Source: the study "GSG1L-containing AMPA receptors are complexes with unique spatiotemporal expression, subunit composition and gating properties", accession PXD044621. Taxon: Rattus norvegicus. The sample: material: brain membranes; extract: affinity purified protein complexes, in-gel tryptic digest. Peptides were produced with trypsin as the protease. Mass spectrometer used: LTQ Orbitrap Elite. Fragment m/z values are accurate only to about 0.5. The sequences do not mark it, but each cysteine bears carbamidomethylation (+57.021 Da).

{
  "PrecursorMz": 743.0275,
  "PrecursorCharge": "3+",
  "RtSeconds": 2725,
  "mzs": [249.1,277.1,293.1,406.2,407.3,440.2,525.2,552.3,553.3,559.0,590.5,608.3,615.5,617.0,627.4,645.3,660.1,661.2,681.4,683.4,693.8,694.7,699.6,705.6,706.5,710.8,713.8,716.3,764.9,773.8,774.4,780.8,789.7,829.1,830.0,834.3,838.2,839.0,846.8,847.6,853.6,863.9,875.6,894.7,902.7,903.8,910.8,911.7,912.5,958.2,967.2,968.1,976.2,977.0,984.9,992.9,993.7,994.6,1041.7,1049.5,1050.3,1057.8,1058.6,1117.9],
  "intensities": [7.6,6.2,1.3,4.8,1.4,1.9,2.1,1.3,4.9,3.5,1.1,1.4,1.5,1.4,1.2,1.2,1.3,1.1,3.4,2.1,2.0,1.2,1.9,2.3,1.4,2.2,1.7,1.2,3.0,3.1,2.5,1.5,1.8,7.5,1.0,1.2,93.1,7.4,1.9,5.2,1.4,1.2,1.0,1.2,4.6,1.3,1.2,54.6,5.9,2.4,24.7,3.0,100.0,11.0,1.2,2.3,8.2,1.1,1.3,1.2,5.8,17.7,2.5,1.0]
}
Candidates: {"IYEFPETDDEEEN[Deamidated]KLVKK": 0.90}
Modifications: deamidation on N13
Chemical formula: C99H151N21O37
Precursor neutral mass: 2226.061 Da
Stretches of unproven order: P5-K18
Peaks accounted for: 249.1 a(2), 277.1 b(2), 406.2 b(3), 407.3 b(3) 13C, 525.2 a(4), 553.3 b(4), 705.6 y(17)^3+, 838.2 y(14)^2+, 911.7 y(15)^2+, 967.2 y(16)-18^2+ or a(8), 976.2 y(16)^2+, 1057.8 y(17)^2+